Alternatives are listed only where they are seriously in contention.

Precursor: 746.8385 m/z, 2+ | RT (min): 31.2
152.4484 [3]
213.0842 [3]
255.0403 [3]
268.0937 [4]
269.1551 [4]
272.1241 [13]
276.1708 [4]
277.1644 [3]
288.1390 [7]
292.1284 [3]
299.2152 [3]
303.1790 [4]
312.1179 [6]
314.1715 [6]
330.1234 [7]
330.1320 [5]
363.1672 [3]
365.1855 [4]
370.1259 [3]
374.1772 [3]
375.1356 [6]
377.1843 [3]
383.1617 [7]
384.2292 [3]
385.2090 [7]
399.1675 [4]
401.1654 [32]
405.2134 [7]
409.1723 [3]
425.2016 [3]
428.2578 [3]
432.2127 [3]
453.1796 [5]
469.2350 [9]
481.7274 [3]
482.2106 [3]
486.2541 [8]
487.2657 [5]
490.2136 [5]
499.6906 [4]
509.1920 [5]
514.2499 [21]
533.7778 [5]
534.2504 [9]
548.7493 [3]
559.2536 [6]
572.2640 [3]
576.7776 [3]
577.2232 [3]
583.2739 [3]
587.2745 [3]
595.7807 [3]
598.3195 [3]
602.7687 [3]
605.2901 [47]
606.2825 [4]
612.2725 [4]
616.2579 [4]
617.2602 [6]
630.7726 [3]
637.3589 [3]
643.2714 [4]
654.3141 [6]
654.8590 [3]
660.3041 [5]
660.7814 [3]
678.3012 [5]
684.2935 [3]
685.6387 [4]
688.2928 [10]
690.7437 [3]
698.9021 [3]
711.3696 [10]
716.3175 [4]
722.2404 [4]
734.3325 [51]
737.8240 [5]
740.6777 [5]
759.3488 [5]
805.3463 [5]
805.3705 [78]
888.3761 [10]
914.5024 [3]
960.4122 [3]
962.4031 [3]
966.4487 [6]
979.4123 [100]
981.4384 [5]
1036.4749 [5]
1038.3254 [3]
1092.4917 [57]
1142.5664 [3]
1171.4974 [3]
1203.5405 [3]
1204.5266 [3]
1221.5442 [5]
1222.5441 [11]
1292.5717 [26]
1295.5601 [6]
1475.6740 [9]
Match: AEAELC[Propionamide]AEAEETR
Conf.: confident
Molecular formula: C59H97N17O26S
Monoisotopic mass: 1491.6511 Da
Precursor error: +7.6 ppm
Matched intensity: 65%
Bond coverage: 10 of 12
Organism: Homo sapiens
Stretches of unproven order: A1-E2, T12-R13
Marked peaks: [(272.1241, "b3"), (276.1708, "y2"), (288.1390, "internal-LC[Propionamide]"), (312.1179, "internal-EAE-H2O"), (314.1715, "internal-AEL"), (330.1320, "internal-EAE"), (375.1356, "internal-C[Propionamide]AE"), (383.1617, "b4-H2O"), (401.1654, "b4"), (405.2134, "y3"), (486.2541, "a5"), (490.2136, "y8^2"), (514.2499, "b5"), (534.2504, "y4"), (587.2745, "y5-H2O"), (602.7687, "y10-NH3^2"), (605.2901, "y5"), (660.3041, "a6"), (688.2928, "b6"), (716.3175, "y6-H2O"), (734.3325, "y6"), (737.8240, "p-H2O^2"), (805.3705, "y7"), (888.3761, "b8"), (962.4031, "y8-NH3"), (979.4123, "y8"), (1092.4917, "y9"), (1203.5405, "y10-H2O"), (1204.5266, "y10-NH3"), (1221.5442, "y10"), (1292.5717, "y11")]

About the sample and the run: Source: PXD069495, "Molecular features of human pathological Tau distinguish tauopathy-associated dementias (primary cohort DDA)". Sample origin: Homo sapiens. Sample conditions: material: cerebral cortex; clinical group: Alzheimer disease; extract: sarkosyl-insoluble fraction. Digestion: trypsin. Source instrument: timsTOF Pro.